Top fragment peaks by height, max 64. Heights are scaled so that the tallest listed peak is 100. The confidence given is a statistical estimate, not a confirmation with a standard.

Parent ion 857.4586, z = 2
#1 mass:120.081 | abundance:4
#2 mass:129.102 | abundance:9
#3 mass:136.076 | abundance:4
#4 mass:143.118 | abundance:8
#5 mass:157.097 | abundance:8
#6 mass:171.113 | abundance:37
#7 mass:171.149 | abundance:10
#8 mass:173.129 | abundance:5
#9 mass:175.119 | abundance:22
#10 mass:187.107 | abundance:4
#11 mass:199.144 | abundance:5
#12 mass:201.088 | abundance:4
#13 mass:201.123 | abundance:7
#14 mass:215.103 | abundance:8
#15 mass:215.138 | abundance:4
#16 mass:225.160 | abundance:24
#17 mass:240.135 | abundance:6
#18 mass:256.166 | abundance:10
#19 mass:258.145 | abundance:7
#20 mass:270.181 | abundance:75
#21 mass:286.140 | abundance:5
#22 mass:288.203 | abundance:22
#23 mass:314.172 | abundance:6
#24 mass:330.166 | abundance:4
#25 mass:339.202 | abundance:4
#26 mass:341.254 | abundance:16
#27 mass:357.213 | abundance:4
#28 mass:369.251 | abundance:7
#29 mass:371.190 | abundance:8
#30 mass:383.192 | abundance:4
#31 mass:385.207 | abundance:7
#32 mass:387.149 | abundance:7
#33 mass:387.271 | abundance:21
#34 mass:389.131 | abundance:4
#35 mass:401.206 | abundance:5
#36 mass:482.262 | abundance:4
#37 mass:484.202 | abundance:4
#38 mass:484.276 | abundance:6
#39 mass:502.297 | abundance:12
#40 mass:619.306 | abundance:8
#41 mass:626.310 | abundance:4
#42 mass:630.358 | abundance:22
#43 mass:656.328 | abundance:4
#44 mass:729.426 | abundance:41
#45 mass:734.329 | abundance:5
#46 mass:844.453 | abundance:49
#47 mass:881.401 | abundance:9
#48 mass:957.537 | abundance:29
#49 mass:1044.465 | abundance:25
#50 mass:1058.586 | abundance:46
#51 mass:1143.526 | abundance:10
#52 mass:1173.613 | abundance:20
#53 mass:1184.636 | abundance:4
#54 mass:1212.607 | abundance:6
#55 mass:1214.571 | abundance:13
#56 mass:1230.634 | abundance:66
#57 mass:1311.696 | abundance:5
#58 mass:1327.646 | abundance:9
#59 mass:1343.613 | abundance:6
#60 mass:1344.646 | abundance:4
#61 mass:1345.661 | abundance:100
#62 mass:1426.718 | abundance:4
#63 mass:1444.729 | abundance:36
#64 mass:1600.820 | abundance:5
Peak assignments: 1345.661 = y12, 270.181 = b3, 1230.634 = y11, 844.453 = y7, 1058.586 = y9, 729.426 = y6, 171.113 = b2, 1444.729 = y13, 957.537 = y8, 630.358 = y5, 288.203 = y2, 175.119 = y1, 387.271 = y3, 1173.613 = y10, 341.254 = a4, 502.297 = y4, 171.149 = int(VV-CO), 256.166 = int(GVV), 129.102 = int(GV-CO), 1327.646 = b13, 143.118 = a2, 157.097 = int(GV), 215.103 = int(VD), 371.190 = int(GVVD), 369.251 = b4, 387.149 = int(VDGD), 314.172 = int(VVD), 484.276 = b5, 1212.607 = b12, 199.144 = int(VV), 1600.820 = y15, 330.166 = int(DTL), 187.107 = int(VD-CO), 215.138 = int(TL), 656.328 = b7, 1426.718 = b14, 389.131 = int(DGDT)
Best hit: IGVVDGDTLDVQDVLR
Match confidence: firm, 99%
Modifications: none; Elemental formula: C73H124N20O27; Calculated monoisotopic mass: 1712.8945 Da; Precursor mass error: +4.8 ppm; Backbone bonds with an ion: 15 of 15; Organism: Frankia alni
Further peaks fit a co-eluting peptide: AVSLEAVYFDTDDLR (2+), giving 258.145 = b3, 619.306 = y5, 734.329 = y6, 881.401 = y7, 1044.465 = y8, 1143.526 = y9, 1214.571 = y10, 1343.613 = y11

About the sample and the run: Sample origin: Frankia alni ACN14a. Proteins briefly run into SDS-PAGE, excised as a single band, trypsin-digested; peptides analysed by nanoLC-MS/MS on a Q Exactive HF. Conditions of this sample: strain: ACN14a. The protein sample was treated with trypsin for digestion.